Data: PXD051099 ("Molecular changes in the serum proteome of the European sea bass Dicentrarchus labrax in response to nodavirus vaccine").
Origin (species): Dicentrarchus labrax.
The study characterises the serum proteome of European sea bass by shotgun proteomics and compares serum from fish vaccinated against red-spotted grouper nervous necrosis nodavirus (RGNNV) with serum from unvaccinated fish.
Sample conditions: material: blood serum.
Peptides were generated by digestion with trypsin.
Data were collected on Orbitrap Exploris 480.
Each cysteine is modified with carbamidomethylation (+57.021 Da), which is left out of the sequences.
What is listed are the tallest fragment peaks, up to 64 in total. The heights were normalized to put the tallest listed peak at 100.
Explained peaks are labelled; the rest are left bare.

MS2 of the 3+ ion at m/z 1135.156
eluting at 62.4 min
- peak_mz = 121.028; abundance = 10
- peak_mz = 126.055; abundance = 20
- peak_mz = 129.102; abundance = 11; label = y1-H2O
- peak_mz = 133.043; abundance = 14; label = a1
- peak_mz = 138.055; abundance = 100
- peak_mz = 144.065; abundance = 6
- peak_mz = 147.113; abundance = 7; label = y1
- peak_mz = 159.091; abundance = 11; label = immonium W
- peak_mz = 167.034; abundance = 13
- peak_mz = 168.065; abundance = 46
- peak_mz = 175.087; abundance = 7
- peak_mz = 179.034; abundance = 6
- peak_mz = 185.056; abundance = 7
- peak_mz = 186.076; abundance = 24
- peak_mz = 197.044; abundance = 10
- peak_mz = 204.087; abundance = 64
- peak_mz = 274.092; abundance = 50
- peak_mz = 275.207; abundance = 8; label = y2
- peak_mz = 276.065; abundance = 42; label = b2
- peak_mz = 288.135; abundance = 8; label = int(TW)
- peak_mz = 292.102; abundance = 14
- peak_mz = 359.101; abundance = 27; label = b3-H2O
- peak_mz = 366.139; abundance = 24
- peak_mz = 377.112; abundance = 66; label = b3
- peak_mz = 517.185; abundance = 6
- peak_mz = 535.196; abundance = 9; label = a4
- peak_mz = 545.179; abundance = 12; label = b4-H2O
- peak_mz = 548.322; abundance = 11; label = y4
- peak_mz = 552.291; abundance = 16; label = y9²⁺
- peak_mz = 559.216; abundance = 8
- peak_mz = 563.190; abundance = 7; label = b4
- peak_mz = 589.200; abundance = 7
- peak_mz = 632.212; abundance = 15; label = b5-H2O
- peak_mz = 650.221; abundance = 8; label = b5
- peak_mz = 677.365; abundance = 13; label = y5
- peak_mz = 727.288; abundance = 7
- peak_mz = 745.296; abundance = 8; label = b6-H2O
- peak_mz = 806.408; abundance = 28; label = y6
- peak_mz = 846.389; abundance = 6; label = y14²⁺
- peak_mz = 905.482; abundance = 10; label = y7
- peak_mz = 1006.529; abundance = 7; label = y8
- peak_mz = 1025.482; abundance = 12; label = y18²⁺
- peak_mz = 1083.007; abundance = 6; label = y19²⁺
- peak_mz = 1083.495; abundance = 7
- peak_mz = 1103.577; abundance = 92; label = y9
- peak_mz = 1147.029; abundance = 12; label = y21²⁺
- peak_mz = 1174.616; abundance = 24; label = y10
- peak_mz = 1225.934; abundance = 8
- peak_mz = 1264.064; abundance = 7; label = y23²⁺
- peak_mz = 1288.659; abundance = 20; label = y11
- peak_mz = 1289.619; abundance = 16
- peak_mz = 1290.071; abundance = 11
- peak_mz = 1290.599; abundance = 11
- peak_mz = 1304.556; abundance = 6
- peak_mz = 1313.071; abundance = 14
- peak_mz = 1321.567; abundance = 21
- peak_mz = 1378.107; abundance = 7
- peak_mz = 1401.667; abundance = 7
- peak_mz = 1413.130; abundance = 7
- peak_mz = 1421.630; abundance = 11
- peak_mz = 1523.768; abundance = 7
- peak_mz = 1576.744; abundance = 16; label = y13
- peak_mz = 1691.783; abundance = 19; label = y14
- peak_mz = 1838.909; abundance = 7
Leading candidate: CDTWSINSM(+15.99)GADGTTVDCQNAPTVEECLKK
Match confidence: firm, 99%
PTMs: oxidation on M9
Calculated monoisotopic mass: 3402.4472 Da
Matched intensity: 49%